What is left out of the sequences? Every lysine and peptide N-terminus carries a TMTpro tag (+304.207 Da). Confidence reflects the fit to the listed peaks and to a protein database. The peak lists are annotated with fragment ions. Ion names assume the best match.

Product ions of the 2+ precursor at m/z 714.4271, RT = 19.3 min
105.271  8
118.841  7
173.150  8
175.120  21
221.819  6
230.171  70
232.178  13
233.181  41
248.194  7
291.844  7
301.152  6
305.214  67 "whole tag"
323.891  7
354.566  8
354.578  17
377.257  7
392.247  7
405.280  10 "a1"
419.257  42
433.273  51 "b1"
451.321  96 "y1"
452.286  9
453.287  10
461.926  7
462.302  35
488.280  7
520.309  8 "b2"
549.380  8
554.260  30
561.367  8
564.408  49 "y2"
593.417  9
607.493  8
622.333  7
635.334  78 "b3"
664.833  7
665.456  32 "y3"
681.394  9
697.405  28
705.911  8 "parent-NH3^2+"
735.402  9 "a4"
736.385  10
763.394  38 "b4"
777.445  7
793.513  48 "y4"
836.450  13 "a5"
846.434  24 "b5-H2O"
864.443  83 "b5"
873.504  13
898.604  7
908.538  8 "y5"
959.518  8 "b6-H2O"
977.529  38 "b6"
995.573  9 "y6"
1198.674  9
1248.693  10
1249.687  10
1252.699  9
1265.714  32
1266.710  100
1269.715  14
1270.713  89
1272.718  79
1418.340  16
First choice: QSDQTIK, secure
Formula: C49[13C]14H108N12[15N]4O20; Calculated mass: 1426.8277 Da; Cleavages seen: 6 of 6; From protein: Rho GTPase-activating protein 45 (Arhgap45, Q3TBD2); Residues: 496-502; Precursor neutral mass: 1426.840 Da; Residues the ladder does not order: none

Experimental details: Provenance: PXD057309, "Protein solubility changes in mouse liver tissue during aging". The sample was obtained from Mus musculus. Sample details: run type: fraction series; material: liver; fraction: 31. Digestion of the proteins employed trypsin. The fragmentation method was HCD, and the measurements were made on Orbitrap Exploris 480.